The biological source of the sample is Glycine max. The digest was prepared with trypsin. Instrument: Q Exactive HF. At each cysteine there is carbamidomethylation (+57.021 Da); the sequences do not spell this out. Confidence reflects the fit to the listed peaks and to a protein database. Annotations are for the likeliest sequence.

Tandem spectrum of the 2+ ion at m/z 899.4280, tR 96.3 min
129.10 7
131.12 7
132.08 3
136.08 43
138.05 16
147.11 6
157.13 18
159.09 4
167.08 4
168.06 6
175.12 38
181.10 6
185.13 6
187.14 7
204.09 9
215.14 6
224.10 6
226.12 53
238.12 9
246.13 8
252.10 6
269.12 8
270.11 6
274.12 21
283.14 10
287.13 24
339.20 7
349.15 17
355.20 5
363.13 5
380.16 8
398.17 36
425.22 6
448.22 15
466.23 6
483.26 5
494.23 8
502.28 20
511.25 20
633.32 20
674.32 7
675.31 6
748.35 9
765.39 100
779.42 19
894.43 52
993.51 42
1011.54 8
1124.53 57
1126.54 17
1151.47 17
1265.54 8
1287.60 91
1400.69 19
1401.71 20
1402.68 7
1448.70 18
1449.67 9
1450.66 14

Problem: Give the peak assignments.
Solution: y1 175.12; y3 425.22; y7 765.39; y8 894.43; y9 993.51; y10 1124.53; y11 1287.60; y12 1400.69; b3 270.11; b4 398.17; b5 511.25; b6 674.32; y7-17 748.35; b3-18 252.10; b4-18 380.16; b5-17 494.23; a5 483.26; int PQ 226.12; int GPQ 283.14; int PQL 339.20; immonium Y 136.08; y12 13C 1401.71

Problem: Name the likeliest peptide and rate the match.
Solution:
1. DGPQLYMVEPSGVSYR 99%

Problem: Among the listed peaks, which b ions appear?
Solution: b3, b4, b5 and b6.